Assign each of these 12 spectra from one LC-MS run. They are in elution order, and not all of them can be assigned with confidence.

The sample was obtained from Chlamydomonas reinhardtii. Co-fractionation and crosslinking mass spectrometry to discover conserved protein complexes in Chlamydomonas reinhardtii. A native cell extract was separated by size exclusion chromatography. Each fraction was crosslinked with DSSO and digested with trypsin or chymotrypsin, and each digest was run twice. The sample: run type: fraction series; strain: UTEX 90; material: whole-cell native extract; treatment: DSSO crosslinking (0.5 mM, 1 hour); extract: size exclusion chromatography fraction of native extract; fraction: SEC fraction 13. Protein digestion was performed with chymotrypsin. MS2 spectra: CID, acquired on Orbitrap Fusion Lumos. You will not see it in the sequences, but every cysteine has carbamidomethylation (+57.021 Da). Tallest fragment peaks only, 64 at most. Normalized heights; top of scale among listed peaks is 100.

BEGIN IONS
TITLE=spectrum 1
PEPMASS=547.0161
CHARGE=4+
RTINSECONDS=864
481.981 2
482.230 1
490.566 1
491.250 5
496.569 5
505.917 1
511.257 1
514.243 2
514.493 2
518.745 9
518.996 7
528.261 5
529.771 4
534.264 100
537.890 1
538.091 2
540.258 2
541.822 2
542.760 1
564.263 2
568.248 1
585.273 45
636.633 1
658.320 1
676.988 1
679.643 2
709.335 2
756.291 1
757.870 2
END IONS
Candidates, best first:
#1 RAAGGGDERQEGGGGRRGAEEL - about even, 60%
Neutral mass: 2184.035 Da
Explained peaks: 529.771 y11 2+ | 658.320 y13 2+ | 491.250 y14 3+ | 534.264 y15 3+ | 676.988 y21 3+ | 585.273 b7 | 564.263 b11 2+ | 568.248 b7-NH3 | 542.760 precursor-NH3 4+

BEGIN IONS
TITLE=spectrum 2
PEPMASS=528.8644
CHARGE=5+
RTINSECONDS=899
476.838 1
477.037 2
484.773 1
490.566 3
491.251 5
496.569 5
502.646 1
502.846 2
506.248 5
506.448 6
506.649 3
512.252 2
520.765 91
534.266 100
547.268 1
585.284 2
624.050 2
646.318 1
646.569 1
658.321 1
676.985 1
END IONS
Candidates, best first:
#1 RVAERAAGGGDERQEGGGGRRGAEEL - about even, 60%
Neutral mass: 2639.286 Da
Explained peaks: 658.321 y13 2+ | 491.251 y14 3+ | 534.266 y15 3+ | 676.985 y21 3+ | 520.765 b11 2+ | 585.284 b12 2+ | 547.268 b16 3+ | 512.252 b11-NH3 2+

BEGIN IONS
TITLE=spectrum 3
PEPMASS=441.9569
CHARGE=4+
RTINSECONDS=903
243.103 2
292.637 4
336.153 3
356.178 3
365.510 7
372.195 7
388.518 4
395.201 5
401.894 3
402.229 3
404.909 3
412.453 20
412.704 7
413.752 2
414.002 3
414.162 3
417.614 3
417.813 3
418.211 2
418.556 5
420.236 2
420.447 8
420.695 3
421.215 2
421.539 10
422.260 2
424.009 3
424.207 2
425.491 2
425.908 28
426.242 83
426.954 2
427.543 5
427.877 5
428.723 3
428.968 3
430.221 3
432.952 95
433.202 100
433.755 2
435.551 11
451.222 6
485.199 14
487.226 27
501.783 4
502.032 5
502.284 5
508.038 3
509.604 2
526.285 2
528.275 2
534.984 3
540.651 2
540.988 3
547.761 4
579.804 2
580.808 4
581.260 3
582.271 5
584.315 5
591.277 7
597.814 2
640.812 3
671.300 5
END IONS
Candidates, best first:
#1 NHIQM[+15.9949]RNPSSVAEEH - more likely than not, 65%
Neutral mass: 1763.798 Da
Explained peaks: 414.162 y3 | 485.199 y4 | 243.103 y4 2+ | 292.637 y5 2+ | 671.300 y6 | 336.153 y6 2+ | 547.761 b9 2+ | 365.510 b9 3+ | 591.277 b10 2+ | 640.812 b11 2+ | 427.543 b11 3+ | 451.222 b12 3+ | 582.271 b10-H2O 2+ | 427.877 b11 3+ 13C

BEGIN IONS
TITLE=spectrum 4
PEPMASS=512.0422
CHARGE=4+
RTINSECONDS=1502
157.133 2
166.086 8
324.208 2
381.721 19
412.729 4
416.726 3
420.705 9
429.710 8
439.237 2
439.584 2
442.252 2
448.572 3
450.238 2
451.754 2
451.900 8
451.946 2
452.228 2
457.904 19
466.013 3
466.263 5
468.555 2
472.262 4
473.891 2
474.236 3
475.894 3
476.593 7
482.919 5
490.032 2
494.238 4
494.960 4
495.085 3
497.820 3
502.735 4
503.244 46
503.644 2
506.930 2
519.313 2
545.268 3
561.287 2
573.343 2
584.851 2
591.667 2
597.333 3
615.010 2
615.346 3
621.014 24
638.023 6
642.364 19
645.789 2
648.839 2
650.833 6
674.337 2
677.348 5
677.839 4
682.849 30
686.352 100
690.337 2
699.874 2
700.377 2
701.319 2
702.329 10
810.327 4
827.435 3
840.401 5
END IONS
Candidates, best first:
#1 AIAIKKVSELDDDKTKTVA - highly likely, 90%
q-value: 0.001
Protein's organism: Chlamydomonas reinhardtii
Neutral mass: 2044.140 Da
Order taken from the database: A1-I2, I4-D11, T15-A19
Explained peaks: 519.313 y5 | 324.208 y6 2+ | 381.721 y7 2+ | 439.237 y8 2+ | 597.333 y16 3+ | 621.014 y17 3+ | 466.013 y17 4+ | 584.851 b11 2+ | 642.364 b12 2+ | 699.874 b13 2+ | 157.133 a2 | 466.263 y17 4+ 13C | 700.377 b13 2+ 13C

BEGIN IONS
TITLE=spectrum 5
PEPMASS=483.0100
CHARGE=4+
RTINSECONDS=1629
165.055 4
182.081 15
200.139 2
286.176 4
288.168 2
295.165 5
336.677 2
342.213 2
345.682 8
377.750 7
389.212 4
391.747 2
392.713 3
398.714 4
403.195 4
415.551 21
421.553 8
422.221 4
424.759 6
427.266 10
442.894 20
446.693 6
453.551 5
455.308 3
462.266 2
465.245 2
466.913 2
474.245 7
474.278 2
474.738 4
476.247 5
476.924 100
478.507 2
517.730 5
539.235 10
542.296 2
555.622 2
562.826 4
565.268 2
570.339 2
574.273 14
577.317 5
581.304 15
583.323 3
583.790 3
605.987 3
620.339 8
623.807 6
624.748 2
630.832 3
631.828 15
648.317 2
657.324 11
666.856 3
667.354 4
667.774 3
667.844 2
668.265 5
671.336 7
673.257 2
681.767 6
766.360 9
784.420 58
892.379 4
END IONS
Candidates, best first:
#1 ARVKDIVLNDDGSVKHY - almost certain, 99%
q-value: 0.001
Protein's organism: Chlamydomonas reinhardtii
Neutral mass: 1928.011 Da
Order taken from the database: A1-K4, N9-D10, G12-H16
Explained peaks: 182.081 y1 | 345.682 y6 2+ | 403.195 y7 2+ | 517.730 y9 2+ | 574.273 y10 2+ | 623.807 y11 2+ | 455.308 b4 | 570.339 b5 | 342.213 b6 2+ | 391.747 b7 2+ | 562.826 b10 2+ | 620.339 b11 2+ | 583.323 b16 3+ | 336.677 y6-H2O 2+ | 565.268 y10-H2O 2+ | 478.507 precursor-H2O 4+

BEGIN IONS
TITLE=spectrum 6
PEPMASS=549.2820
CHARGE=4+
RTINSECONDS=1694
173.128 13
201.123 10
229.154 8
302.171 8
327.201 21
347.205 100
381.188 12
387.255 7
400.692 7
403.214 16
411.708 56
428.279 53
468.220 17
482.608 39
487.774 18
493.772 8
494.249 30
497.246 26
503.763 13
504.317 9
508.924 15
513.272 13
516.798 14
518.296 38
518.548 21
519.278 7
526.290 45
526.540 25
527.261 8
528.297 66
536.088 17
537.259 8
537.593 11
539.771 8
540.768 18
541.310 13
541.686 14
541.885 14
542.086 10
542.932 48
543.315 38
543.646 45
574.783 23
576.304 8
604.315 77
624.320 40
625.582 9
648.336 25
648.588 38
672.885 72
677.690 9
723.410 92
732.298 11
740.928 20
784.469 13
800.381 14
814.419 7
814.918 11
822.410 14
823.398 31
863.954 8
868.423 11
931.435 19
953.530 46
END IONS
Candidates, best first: unknown
Neutral mass: 2193.099 Da

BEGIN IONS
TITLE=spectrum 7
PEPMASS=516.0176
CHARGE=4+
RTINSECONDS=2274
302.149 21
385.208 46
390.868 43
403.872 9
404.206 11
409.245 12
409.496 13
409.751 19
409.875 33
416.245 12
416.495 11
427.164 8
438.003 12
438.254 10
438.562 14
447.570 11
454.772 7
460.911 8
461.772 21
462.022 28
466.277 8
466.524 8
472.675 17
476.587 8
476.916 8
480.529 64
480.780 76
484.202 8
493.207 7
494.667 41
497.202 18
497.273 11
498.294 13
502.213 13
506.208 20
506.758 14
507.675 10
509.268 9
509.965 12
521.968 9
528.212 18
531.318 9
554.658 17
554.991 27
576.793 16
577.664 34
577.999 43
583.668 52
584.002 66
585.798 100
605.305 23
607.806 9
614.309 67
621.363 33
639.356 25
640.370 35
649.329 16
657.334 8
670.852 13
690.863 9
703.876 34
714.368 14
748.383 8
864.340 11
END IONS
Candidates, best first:
#1 EAGGRGTKRPAPGAPGVAAEDP - less likely, 35%
Neutral mass: 2060.041 Da
Explained peaks: 502.213 y5 | 649.329 b21 3+ | 484.202 y5-H2O | 497.273 b10-NH3 2+

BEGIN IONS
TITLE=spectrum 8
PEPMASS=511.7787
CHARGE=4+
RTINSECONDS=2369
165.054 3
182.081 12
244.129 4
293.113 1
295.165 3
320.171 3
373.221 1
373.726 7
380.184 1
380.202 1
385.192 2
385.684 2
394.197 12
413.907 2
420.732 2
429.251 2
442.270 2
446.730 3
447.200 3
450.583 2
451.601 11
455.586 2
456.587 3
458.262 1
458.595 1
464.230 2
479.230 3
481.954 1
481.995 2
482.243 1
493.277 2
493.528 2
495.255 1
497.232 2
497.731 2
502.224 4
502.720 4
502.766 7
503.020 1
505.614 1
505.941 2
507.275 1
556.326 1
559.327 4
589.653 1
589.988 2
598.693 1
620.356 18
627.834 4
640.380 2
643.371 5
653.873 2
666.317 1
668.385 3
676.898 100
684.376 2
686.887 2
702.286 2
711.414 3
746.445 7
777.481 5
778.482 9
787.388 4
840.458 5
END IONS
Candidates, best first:
#1 DSRAIESPAPGIVARRSVY - about even, 60%
Neutral mass: 2043.086 Da
Explained peaks: 182.081 y1 | 559.327 y10 2+ | 373.221 y10 3+ | 643.371 y12 2+ | 429.251 y12 3+ | 686.887 y13 2+ | 458.262 y13 3+ | 380.184 b7 2+ | 464.230 b9 2+ | 507.275 precursor-H2O 4+ | 458.595 y13 3+ 13C

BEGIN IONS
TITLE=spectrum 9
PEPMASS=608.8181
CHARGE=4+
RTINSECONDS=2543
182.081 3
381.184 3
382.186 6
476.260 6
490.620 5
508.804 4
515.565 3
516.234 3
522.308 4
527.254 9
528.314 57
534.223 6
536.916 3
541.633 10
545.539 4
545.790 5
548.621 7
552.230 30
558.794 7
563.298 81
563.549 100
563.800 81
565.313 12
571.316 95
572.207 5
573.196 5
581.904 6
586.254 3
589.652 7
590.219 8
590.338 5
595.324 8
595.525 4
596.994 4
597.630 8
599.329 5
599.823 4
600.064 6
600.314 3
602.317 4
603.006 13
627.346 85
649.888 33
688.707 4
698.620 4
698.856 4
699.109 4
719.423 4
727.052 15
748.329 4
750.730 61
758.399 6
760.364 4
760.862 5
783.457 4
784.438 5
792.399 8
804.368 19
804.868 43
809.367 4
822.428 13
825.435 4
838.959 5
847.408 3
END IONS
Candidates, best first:
#1 RRAQSAVPSRGPYPVGSLPSDAY selected as M+1 - more likely than not, 70%
Neutral mass: 2431.243 Da (M+1 peak)
Explained peaks: 182.081 y1 | 552.230 y5 | 809.367 y8 | 476.260 b13 3+ | 541.633 b15 3+ | 589.652 b17 3+ | 627.346 b18 3+ | 688.707 b20 3+ | 727.052 b21 3+ | 750.730 b22 3+ | 534.223 y5-H2O

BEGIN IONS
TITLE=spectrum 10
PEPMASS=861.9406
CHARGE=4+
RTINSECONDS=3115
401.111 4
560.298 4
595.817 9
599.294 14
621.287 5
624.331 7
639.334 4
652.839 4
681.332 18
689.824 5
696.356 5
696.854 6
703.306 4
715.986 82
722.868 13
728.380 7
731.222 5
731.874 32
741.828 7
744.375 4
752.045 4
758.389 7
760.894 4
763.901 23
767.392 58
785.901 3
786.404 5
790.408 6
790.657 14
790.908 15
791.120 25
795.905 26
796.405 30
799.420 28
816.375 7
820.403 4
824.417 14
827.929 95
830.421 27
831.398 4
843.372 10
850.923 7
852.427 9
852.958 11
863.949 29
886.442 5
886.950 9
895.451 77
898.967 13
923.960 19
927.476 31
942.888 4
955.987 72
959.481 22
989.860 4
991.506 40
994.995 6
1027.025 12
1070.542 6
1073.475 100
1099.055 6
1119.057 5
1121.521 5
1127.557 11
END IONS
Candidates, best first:
#1 GLDPRVGGGPAAAAGGSAAGGAAGAAPVVGADEGAERSRL selected as M+1 - highly likely, 90%
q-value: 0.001
Protein's organism: Chlamydomonas reinhardtii
Neutral mass: 3443.733 Da (M+1 peak)
Order taken from the database: G1-A13, P27-L40
Explained peaks: 728.380 y14 2+ | 763.901 y15 2+ | 799.420 y16 2+ | 827.929 y17 2+ | 898.967 y19 2+ | 927.476 y20 2+ | 955.987 y21 2+ | 991.506 y22 2+ | 1027.025 y23 2+ | 1070.542 y24 2+ | 1099.055 y25 2+ | 1127.557 y26 2+ | 752.045 y26 3+ | 560.298 b13 2+ | 595.817 b14 2+ | 624.331 b15 2+ | 652.839 b16 2+ | 696.356 b17 2+ | 731.874 b18 2+ | 767.392 b19 2+ | 795.905 b20 2+ | 824.417 b21 2+ | 895.451 b23 2+ | 923.960 b24 2+ | 959.481 b25 2+ | 994.995 b26 2+ | 790.408 y16-H2O 2+ | 790.908 y16-NH3 2+ | 1119.057 y26-NH3 2+ | 722.868 b18-H2O 2+ | 758.389 b19-H2O 2+ | 850.923 b22-H2O 2+ | 886.442 b23-H2O 2+ | 696.854 b17 2+ 13C | 796.405 b20 2+ 13C | 886.950 b23-H2O 2+ 13C

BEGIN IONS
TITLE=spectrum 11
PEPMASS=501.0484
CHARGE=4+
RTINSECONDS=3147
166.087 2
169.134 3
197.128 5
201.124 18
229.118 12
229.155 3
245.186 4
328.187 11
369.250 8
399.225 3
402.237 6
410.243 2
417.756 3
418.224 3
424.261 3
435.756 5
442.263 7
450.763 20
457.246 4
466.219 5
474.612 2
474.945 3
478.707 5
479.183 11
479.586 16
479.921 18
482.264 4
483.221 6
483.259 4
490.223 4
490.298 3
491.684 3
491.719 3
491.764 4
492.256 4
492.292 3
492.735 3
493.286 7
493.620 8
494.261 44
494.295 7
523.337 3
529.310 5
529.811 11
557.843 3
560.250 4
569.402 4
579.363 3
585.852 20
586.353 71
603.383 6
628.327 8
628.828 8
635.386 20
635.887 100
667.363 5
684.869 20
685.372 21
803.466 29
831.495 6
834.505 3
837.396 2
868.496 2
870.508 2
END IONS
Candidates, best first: not identified
Neutral mass: 2000.164 Da

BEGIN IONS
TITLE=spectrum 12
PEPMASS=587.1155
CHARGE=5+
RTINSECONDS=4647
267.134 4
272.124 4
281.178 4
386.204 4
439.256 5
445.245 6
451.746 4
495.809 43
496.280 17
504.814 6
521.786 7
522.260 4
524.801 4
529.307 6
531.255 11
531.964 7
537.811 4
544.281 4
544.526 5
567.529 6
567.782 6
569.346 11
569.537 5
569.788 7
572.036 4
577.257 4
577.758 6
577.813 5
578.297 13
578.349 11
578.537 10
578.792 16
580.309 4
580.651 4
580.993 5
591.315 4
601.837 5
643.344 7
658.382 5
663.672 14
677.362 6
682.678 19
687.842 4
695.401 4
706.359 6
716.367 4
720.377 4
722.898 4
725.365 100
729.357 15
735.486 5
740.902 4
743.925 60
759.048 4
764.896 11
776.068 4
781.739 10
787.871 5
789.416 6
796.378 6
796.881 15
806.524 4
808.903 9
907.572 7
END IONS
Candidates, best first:
#1 IHQPLGGAQGQATDIEIQANEILHHKL - more likely than not, 65%
Neutral mass: 2930.541 Da
Explained peaks: 537.811 y9 2+ | 601.837 y10 2+ | 658.382 y11 2+ | 439.256 y11 3+ | 722.898 y12 2+ | 677.362 y18 3+ | 781.739 y22 3+ | 451.746 b9 2+ | 544.281 b11 2+ | 687.842 b14 2+ | 808.903 b16 2+